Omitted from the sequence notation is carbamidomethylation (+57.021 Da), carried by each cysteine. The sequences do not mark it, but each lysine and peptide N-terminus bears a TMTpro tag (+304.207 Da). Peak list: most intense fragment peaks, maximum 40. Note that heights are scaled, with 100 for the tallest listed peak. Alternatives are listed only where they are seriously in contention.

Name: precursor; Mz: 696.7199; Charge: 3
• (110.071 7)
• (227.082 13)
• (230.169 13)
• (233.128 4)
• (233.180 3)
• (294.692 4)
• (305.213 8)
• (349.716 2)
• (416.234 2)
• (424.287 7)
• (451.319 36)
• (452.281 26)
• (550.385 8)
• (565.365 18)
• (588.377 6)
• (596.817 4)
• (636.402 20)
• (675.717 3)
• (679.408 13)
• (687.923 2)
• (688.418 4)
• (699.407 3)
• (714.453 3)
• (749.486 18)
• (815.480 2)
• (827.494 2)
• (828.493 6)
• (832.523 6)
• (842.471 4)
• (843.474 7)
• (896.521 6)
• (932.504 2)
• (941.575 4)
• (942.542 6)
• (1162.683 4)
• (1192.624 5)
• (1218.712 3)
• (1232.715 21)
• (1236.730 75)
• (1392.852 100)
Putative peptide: FLALM(ox)PYTDQHK (99%)
Theoretical neutral mass: 2087.1371 Da
Precursor mass error: +0.4 ppm
Share of listed intensity explained: 37%
Bonds covered: 9 of 11
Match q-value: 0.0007
Observed mass: 2087.138 Da
Labelled peaks: 451.319 -> y_1 | 588.377 -> y_2 | 294.692 -> y_2^2 | 416.234 -> y_4^2 | 932.504 -> y_5 | 1192.624 -> y_7 | 596.817 -> y_7^2 | 452.281 -> b_1 | 565.365 -> b_2 | 636.402 -> b_3 | 749.486 -> b_4 | 896.521 -> b_5 | 699.407 -> y_3-NH3 | 832.523 -> b_5-CH4SO | 424.287 -> a_1 | 110.071 -> immonium H | 305.213 -> whole tag

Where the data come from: Proteins were proteolysed with trypsin. Run on Orbitrap Exploris 480. Fragment m/z values are singly charged equivalents where a charge could be assigned, and as recorded otherwise.